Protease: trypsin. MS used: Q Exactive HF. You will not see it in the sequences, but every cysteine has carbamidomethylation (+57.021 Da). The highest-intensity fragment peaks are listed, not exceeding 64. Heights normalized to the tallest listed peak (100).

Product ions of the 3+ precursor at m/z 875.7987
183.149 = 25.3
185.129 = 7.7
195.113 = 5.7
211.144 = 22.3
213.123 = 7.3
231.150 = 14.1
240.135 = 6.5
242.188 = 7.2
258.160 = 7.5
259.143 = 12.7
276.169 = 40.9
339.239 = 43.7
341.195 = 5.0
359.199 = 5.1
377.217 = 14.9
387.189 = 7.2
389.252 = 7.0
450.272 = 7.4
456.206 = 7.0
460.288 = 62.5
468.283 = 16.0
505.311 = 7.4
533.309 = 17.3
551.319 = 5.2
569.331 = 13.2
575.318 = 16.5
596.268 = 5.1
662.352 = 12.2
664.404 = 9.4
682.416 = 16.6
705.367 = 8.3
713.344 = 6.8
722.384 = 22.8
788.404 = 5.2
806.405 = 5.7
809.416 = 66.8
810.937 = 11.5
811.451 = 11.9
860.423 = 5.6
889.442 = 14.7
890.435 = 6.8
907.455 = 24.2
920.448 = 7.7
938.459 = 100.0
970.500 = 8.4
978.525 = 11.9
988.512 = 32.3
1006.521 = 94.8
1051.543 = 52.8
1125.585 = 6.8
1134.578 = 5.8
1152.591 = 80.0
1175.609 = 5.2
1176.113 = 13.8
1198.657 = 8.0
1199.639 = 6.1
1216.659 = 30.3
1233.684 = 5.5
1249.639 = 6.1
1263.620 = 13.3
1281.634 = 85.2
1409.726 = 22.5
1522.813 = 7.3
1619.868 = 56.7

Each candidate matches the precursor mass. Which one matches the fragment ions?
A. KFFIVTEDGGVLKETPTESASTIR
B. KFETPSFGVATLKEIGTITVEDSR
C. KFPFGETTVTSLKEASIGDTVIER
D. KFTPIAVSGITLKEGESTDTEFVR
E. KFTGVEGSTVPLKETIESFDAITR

Final answer: E, KFTGVEGSTVPLKETIESFDAITR.

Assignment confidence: very high, 99%
What each peak is: 389.252 is y3; 460.288 is y4; 575.318 is y5; 722.384 is y6; 809.416 is y7; 938.459 is y8; 1051.543 is y9; 1152.591 is y10; 1281.634 is y11; 1409.726 is y12; 705.367 is y12++; 1522.813 is y13; 1619.868 is y14; 276.169 is b2; 377.217 is b3; 533.309 is b5; 662.352 is b6; 806.405 is b8; 907.455 is b9; 1006.521 is b10; 1216.659 is b12; 1175.609 is b22++; 920.448 is y8-H2O; 1134.578 is y10-H2O; 1263.620 is y11-H2O; 258.160 is b2-H2O; 259.143 is b2-NH3; 889.442 is b9-H2O; 890.435 is b9-NH3; 988.512 is b10-H2O; 1198.657 is b12-H2O; 1199.639 is b12-NH3; 505.311 is a5; 978.525 is a10; 183.149 is internal PL-CO; 185.129 is internal AI; 211.144 is internal PL; 242.188 is internal LK; 339.239 is internal PLK; 387.189 is internal TGVE; 468.283 is internal PLKE; 569.331 is internal PLKET; 682.416 is internal PLKETI; 1176.113 is b22++ 13C